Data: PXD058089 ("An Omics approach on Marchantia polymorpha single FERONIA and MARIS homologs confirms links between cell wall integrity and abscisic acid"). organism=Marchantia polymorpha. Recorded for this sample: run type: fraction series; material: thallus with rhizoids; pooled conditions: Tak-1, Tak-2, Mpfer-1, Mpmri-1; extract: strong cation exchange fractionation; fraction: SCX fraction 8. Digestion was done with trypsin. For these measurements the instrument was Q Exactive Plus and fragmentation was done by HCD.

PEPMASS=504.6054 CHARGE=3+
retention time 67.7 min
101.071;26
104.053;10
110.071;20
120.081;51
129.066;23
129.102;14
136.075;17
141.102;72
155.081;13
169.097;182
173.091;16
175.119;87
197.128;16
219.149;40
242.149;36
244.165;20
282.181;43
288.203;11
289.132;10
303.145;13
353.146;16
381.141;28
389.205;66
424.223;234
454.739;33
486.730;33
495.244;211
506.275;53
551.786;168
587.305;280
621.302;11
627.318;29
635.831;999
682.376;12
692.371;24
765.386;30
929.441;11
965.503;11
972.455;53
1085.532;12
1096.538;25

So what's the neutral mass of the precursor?
Result 1510.794 Da; calc: (m/z − 1.00728) × 3.

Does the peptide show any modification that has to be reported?
None to report.

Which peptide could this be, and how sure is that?
  GAIPALPDRDTVMR (99%)

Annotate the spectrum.
101.071 [a2], 104.053 [Imm-M], 129.066 [b2], 141.102 [int PA-CO], 169.097 [int PA], 175.119 [y1], 242.149 [b3], 282.181 [int AIP], 289.132 [y2-NH3], 389.205 [y6^2], 424.223 [y11^3], 486.730 [y8-NH3^2], 495.244 [y8^2], 506.275 [y4], 551.786 [y9^2], 587.305 [y10^2], 621.302 [y5], 627.318 [y11-NH3^2], 635.831 [y11^2], 692.371 [y12^2], 972.455 [y8-NH3], 1085.532 [y9-NH3]